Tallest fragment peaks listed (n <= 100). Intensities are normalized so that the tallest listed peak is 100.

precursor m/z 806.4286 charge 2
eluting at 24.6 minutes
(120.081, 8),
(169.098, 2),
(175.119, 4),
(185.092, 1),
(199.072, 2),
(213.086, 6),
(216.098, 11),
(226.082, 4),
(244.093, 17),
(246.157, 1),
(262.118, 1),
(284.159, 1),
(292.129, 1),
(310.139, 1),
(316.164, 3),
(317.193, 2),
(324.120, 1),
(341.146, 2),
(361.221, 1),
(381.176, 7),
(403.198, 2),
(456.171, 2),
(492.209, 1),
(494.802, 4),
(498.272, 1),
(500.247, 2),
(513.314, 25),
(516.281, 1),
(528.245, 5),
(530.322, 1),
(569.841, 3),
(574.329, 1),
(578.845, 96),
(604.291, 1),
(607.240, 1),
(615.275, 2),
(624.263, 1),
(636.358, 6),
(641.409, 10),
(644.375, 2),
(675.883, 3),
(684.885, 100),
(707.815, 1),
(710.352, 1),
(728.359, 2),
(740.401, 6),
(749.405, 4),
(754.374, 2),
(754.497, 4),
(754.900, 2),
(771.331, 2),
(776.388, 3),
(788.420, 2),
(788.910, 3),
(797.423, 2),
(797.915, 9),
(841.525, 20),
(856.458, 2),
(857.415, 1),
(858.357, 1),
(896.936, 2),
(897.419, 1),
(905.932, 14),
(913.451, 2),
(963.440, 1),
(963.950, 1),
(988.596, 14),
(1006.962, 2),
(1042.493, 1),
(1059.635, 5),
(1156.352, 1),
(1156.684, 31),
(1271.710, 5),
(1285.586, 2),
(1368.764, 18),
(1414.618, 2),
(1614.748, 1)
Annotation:
ion	m/z
y13^2	684.885
y11^2	578.845
y11	1156.684
y5	513.314
y8	841.525
y13	1368.764
b2	244.093
y9	988.596
a2	216.098
y6	641.409
precursor-17^2	797.915
immonium F	120.081
internal-PDPA	381.176
y14-18^2	740.401
internal-PD	213.086
y12^2	636.358
y12	1271.710
y10	1059.635
internal-PDPAF	528.245
b2-18	226.082
y7	754.497
y9^2	494.802
y14^2	749.405
y1	175.119
y11-18^2	569.841
y13-18^2	675.883
internal-PAF	316.164
b7	771.331
internal-PAFSLK	644.375
b3	341.146
b4	456.171
internal-PAFS	403.198
precursor-18^2	797.423
y3	317.193
internal-PA	169.098
internal-PDPAFS	615.275
b6	624.263
y10^2	530.322
internal-PD-28	185.092
y2	246.157
b3-17	324.120
internal-PDP	310.139
b6-17	607.240
internal-PAFSL	516.281
b8	858.357
ID: NEPDPAFSLKPVAAR
ID confidence: very strong
Molecular formula: C72H114N20O22
Protein: Phosphoglycerate kinase (pgk, B2UKW8)
Location: 65-79
Organism: Akkermansia muciniphila
Precursor neutral mass: 1610.843 Da
Residues the ladder does not order: P11-V12
Likely also present: SGFNSDPVSLEQDEHSDNVSVR (3+), giving b3 292.129, y3 361.221, y5 574.329, y7 776.388, y8 913.451, y9 1042.493, y12 1414.618

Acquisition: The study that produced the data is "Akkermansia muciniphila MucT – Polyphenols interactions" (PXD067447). Sample species: Akkermansia muciniphila ATCC BAA-835. Digestion protease: trypsin. MS instrument: Orbitrap Exploris 480 | fragmentation: HCD.